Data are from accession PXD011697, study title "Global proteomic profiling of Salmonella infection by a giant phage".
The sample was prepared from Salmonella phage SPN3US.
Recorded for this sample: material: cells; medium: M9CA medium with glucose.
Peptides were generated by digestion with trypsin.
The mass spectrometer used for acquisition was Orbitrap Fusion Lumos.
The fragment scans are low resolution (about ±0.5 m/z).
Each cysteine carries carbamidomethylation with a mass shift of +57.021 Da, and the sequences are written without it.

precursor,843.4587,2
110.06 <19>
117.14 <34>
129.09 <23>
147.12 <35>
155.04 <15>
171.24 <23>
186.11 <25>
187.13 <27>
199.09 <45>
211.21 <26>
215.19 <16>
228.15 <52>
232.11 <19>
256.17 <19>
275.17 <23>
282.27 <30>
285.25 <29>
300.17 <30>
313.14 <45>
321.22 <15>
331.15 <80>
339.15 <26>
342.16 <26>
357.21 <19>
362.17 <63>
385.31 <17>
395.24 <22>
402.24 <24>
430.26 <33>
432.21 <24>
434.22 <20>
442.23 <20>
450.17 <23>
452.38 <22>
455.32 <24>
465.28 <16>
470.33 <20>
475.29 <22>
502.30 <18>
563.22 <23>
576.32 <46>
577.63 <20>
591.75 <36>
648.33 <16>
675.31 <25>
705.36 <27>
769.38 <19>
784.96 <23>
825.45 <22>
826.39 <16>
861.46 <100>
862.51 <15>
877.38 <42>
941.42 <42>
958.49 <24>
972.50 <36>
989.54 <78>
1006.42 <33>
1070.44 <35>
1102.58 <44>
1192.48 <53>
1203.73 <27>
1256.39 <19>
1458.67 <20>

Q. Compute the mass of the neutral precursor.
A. 1684.903 Da, i.e. (m/z − 1.00728) × 2.

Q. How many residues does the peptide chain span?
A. 17 amino acid residues.

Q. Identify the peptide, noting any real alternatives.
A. VQGPTTLQGEVTISGAK (prob. 99%)

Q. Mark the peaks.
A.
* 129.09 = y1-H2O
* 147.12 = y1
* 211.21 = b2-NH3
* 228.15 = b2
* 275.17 = y3
* 285.25 = b3
* 362.17 = y4
* 455.32 = a5
* 465.28 = b5-H2O
* 475.29 = y5
* 576.32 = y6
* 675.31 = y7
* 784.96 = y16-H2O++
* 825.45 = b8
* 861.46 = y9
* 862.51 = y9 M+1
* 972.50 = y10-NH3
* 989.54 = y10
* 1102.58 = y11
* 1203.73 = y12
* 1458.67 = y15

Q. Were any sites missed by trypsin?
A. The peptide contains none.

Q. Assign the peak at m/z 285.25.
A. Identity of m/z 285.25: b3 - the first 3 residues (VQG), charge 1+.

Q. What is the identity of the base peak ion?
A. Peak m/z 861.46 -> y9: the last 9 residues (GEVTISGAK), charge 1+.